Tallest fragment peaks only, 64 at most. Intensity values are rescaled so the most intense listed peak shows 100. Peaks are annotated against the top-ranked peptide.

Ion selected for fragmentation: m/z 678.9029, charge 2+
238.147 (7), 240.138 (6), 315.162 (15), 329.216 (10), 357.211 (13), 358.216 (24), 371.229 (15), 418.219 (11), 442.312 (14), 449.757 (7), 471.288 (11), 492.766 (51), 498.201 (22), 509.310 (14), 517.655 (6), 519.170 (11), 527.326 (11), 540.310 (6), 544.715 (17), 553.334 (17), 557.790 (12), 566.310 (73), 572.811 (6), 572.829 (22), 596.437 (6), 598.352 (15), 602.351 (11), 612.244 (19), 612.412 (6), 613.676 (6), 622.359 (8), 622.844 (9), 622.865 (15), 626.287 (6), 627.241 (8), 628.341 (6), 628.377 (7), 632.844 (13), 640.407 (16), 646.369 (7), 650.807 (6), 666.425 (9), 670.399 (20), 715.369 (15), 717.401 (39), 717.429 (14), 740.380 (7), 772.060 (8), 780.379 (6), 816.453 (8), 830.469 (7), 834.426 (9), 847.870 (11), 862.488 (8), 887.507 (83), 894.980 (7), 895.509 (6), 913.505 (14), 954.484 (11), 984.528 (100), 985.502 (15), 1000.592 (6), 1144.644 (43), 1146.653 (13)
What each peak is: 646.369 -> y5 | 717.401 -> y6 +A | 887.507 -> y8 +GL | 1000.592 -> y9 +L | 1144.644 -> y11 +SG | 572.829 -> y11 2+ | 622.359 -> y12 2+ +V | 357.211 -> b4 | 527.326 -> b6 +LG | 640.407 -> b7 +L | 913.505 -> b9 +AW(ox) | 509.310 -> b6-H2O | 895.509 -> b9-H2O | 329.216 -> a4 | 670.399 -> parent-NH3 2+
Peptide: IVSGLGLAW(ox)IVGR
Confidence: 0.85
Theoretical neutral mass: 1355.7925 Da; Mass error: -0.9 ppm; Measured neutral mass: 1355.791 Da

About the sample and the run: In terms of species, the sample is from Bos taurus. Proteins were digested with trypsin. Note that the instrument was timsTOF Pro.